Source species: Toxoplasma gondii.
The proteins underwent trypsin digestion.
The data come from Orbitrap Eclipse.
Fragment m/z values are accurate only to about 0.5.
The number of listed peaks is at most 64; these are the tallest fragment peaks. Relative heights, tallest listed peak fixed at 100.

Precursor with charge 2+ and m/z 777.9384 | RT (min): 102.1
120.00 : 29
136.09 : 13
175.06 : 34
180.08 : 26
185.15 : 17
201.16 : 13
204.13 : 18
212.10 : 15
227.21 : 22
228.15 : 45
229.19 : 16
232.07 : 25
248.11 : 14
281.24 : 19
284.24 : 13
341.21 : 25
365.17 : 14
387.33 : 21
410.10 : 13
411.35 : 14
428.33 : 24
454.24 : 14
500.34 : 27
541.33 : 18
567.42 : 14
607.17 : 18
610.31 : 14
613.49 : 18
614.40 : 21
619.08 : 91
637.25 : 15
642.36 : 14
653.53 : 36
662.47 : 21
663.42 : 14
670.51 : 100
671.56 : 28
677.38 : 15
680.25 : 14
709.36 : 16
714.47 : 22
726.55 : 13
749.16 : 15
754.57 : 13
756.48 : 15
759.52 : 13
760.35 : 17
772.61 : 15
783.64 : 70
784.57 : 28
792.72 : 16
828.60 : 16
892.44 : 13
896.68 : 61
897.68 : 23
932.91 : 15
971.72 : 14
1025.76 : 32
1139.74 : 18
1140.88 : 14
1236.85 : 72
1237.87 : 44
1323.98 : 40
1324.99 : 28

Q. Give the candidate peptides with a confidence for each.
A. AC[Carbamidomethyl]SPNELLGLLLVR, 0.99

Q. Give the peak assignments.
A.
- 670.51: y6
- 619.08: y11(2+)
- 1236.85: y11
- 783.64: y7
- 896.68: y8
- 1237.87: y11+i
- 1323.98: y12
- 653.53: y6-NH3 or y12-H2O(2+)
- 175.06: y1
- 1025.76: y9
- 671.56: y6+i
- 784.57: y7+i
- 1324.99: y12+i
- 500.34: y4
- 232.07: b2
- 897.68: y8+i
- 387.33: y3
- 662.47: y12(2+)
- 613.49: y5
- 1139.74: y10
- 204.13: a2
- 1140.88: y10+i
- 642.36: b6-NH3

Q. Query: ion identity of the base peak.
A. Peak m/z 670.51 -> y6: the last 6 residues (GLLLVR), charge 1+.

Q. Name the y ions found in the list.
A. y1, y3, y4, y5, y6, y7, y8, y9, y10, y11 and y12.

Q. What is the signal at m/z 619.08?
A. m/z 619.08 is labelled y11(2+), which refers to the last 11 residues (PNELLGLLLVR), charge 2+.